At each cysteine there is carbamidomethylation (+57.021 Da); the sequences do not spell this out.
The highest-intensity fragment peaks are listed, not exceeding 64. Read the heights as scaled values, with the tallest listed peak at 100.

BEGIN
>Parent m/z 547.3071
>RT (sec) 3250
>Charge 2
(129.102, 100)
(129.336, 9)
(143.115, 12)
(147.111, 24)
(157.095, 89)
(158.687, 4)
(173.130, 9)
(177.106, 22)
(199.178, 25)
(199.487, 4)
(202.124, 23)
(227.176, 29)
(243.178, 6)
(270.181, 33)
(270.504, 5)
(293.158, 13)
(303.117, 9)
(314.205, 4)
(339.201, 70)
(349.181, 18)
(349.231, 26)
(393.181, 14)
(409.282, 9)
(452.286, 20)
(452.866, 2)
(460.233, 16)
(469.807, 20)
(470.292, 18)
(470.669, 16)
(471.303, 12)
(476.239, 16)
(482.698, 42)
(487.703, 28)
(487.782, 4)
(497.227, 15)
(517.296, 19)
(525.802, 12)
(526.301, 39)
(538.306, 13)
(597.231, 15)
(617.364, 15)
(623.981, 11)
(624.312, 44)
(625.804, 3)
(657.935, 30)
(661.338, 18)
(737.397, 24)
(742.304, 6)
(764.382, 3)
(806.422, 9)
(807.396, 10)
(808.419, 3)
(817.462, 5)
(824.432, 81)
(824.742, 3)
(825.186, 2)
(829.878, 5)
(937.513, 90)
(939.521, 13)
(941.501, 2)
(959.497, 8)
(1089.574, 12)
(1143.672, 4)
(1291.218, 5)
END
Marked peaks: 147.111 [y1 +K]; 624.312 [y5]; 737.397 [y6 +L]; 824.432 [y7 +S]; 937.513 [y8 +I]; 157.095 [b1 +(carb)-L]; 270.181 [b2 +I]; 470.292 [b4 +SL]; 617.364 [b5 +F]; 806.422 [y7-18]; 807.396 [y7-17]; 339.201 [b3-18]; 452.286 [b4-18]; 129.102 [a1]; 538.306 [precursor-18(2+)]; 314.205 [int(ISL)]
Potential peptides:
1. (carb)-LISLFQAMK (0.90)
Mods: carbamylation on the N-terminus
Calculated monoisotopic mass: 1092.6002 Da
Mass error: -0.5 ppm
Cleavages seen: 6 of 8
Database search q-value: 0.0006
From protein: Plectin (PLEC, Q15149)
Residues: 4159-4167
Observed mass: 1092.600 Da

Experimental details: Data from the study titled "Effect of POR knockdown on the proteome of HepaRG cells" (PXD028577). Species sampled: Homo sapiens. Conditions of this sample: strain: HepaRG; material: differentiated HepaRG cells. The enzyme used for digestion was trypsin. Spectra were acquired on 6550 iFunnel Q-TOF LC/MS.